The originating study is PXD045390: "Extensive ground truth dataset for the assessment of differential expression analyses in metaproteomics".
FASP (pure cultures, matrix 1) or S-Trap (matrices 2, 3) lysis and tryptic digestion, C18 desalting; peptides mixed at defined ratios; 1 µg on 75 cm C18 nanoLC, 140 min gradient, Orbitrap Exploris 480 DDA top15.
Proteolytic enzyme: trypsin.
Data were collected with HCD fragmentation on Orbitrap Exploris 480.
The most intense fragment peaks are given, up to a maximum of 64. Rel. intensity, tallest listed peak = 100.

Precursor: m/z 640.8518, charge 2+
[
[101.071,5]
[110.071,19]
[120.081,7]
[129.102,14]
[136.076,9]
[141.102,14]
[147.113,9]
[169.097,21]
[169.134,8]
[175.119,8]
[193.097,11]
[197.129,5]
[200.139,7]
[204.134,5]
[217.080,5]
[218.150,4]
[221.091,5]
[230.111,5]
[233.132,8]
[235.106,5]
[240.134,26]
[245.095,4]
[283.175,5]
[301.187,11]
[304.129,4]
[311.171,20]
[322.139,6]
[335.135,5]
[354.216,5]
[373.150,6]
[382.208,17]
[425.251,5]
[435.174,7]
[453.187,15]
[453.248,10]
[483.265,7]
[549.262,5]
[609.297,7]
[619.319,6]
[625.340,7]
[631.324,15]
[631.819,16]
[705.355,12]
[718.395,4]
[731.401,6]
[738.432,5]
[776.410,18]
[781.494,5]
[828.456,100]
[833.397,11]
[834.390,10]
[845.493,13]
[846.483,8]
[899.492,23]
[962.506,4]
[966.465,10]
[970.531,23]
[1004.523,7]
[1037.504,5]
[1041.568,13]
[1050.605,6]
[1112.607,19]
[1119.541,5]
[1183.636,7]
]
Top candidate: PAAAAAPIEQSVR
Est. probability: 0.65
Other possibilities: PAAAAAPLEQSVR - 0.30
Precursor neutral mass: 1279.689 Da
Ions assigned, taking the likeliest candidate: y1 at 175.12; y6 at 731.40; y7 at 828.46; y8 at 899.49; y9 at 970.53; y10 at 1041.57; y11 at 1112.61; y12 at 1183.64; b2 at 169.10; b3 at 240.13; b4 at 311.17; b5 at 382.21; b6 at 453.25; a2 at 141.10; a4 at 283.18; a5 at 354.22; a6 at 425.25; imm. Q at 101.07